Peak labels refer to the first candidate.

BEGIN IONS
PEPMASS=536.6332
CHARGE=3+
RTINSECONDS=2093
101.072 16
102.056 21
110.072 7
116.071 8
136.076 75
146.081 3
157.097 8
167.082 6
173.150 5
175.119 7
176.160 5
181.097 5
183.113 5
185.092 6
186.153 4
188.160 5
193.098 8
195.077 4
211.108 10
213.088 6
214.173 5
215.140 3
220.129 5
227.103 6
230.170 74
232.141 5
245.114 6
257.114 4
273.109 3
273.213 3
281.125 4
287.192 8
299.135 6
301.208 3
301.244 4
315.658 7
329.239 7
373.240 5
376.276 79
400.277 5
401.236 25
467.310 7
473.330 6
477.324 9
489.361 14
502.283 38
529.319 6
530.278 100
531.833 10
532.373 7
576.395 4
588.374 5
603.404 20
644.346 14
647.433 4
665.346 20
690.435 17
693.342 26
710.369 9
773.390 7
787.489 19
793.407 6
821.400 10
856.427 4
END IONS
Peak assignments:
m/z 376.276: y1 +K(+229.16)
m/z 489.361: y2 +I
m/z 603.404: y3 +N
m/z 690.435: y4 +S
m/z 787.489: y5 +P
m/z 287.192: b1 +(+229.16)-G
m/z 401.236: b2 +N
m/z 530.278: b3 +E
m/z 693.342: b4 +Y
m/z 821.400: b5 +Q
m/z 373.240: a2
m/z 502.283: a3
m/z 665.346: a4
m/z 793.407: a5
m/z 157.097: internal PS-CO
m/z 167.082: internal PS-H2O
m/z 185.092: internal PS
m/z 281.125: internal PSN-H2O
m/z 299.135: internal PSN
m/z 101.072: immonium Q
m/z 102.056: immonium E
m/z 136.076: immonium Y
m/z 230.170: tag ion
Candidate: (+229.16)-GNEYQPSNIK(+229.16)
Certainty: 99%
Modifications: a TMT 6/10/11-plex tag on the N-terminus and a TMT 6/10/11-plex tag on K10; Mass error: +3.5 ppm; Backbone bonds with an ion: 9 of 9; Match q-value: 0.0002; Protein match: Large ribosomal subunit protein bL34m (Mrpl34, Q99N91); Residues: 50-59; Protein's organism: Mus musculus; Precursor neutral mass: 1606.878 Da; Residues whose order the peaks leave open: none

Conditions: Sample species: Mus musculus. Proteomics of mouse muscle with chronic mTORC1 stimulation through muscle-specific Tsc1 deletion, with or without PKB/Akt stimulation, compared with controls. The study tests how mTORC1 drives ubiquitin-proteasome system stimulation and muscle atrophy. The sample: material: skeletal muscle. Digested with trypsin. Instrument = Q Exactive HF.